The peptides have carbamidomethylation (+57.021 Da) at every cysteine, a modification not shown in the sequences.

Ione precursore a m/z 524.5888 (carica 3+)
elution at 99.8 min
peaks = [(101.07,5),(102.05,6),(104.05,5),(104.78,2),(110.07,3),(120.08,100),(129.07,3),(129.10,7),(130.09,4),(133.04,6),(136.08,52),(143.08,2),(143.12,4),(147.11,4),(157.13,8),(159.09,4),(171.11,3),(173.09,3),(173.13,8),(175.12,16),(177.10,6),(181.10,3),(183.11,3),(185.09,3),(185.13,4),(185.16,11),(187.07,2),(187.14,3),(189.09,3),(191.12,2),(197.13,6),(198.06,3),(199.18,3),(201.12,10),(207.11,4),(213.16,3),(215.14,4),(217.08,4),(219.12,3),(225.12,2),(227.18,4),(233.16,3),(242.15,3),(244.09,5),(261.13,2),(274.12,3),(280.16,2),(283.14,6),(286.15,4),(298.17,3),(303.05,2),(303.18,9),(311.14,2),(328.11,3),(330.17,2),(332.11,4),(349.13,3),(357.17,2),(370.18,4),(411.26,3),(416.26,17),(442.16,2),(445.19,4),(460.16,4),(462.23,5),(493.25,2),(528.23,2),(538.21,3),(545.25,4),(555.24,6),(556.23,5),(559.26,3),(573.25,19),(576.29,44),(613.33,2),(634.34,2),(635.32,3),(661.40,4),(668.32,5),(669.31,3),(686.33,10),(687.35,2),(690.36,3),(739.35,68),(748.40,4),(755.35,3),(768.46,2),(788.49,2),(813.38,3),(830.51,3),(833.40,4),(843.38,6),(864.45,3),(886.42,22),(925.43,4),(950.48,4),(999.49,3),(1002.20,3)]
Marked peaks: 175.12 (y1) | 303.18 (y2) | 416.26 (y3) | 576.29 (y4) | 739.35 (y5) | 370.18 (y5²⁺) | 886.42 (y6) | 201.12 (b2) | 330.17 (b3) | 445.19 (b4) | 573.25 (b5) | 686.33 (b6) | 833.40 (b7) | 286.15 (y2-NH3) | 183.11 (b2-H2O) | 555.24 (b5-H2O) | 556.23 (b5-NH3) | 668.32 (b6-H2O) | 669.31 (b6-NH3) | 173.13 (a2) | 545.25 (a5) | 189.09 (internal SE-CO) | 217.08 (internal SE) | 242.15 (internal QL) | 244.09 (internal DQ) | 274.12 (internal CL) | 283.14 (internal FY-CO) | 311.14 (internal FY) | 332.11 (internal SED) | 357.17 (internal DQL) | 101.07 (imm Q) | 102.05 (imm E) | 120.08 (imm F) | 133.04 (imm C(cam)) | 136.08 (imm Y)
Proposed peptide: ISEDQLFYCLQR (prob. 99%)
Modifications: only the fixed ones; Elemental formula: C69H106N18O22S; Monoisotopic mass: 1570.7450 Da; Precursor mass error: -0.3 ppm; Share of listed intensity explained: 69%; Cleavages seen: 10 of 11; Neutral mass: 1570.745 Da; Order not fixed by the main ion series: I1-S2

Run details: Cleavage enzyme: trypsin. The peptide ions were fragmented by HCD; the mass spectrometer was Orbitrap Exploris 480.